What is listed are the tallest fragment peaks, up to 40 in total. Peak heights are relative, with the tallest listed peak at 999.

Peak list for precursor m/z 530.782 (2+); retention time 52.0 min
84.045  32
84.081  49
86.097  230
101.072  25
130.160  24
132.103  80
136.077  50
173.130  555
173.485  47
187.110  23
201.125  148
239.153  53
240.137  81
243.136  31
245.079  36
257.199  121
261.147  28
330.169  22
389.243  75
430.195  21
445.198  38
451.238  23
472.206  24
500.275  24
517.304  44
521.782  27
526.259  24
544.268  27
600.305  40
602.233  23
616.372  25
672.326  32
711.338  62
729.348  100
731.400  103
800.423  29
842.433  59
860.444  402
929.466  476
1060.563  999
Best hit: SIEDVQKEI, near certain
PTMs: none
Molecular formula: C45H77N11O18
Share of listed intensity explained: 85%
From protein: PHD finger protein 6 (PHF6, Q8IWS0)
Location: 66-74
Protein's organism: Homo sapiens
Fragment annotation: imm E-H2O = 84.045 | imm K-NH3 = 84.081 | imm L/I = 86.097 | imm Q = 101.072 | y_1 = 132.103 | a_2 = 173.130 | b_2 = 201.125 | y_2-H2O = 243.136 | int ED = 245.079 | y_2 = 261.147 | b_3 = 330.169 | y_3 = 389.243 | b_4 = 445.198 | int EDVQ = 472.206 | y_4-NH3 = 500.275 | y_4 = 517.304 | prec-H2O 2+ = 521.782 | b_5-H2O = 526.259 | b_5 = 544.268 | y_5 = 616.372 | b_6 = 672.326 | y_6 = 731.400 | b_7 = 800.423 | y_7-H2O = 842.433 | y_7 = 860.444 | b_8 = 929.466 | prec = 1060.563

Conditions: The sample under study is from Homo sapiens. Recorded for this sample: run type: fraction series; strain: SK-N-MC expressing HLA-A*02:01; material: cells; health: Ewing sarcoma; treatment: untreated; extract: HLA class I peptides (bb7.2 immunoprecipitation); fraction: 6. These are peptides measured without any protease digest. MS instrument: Orbitrap Fusion.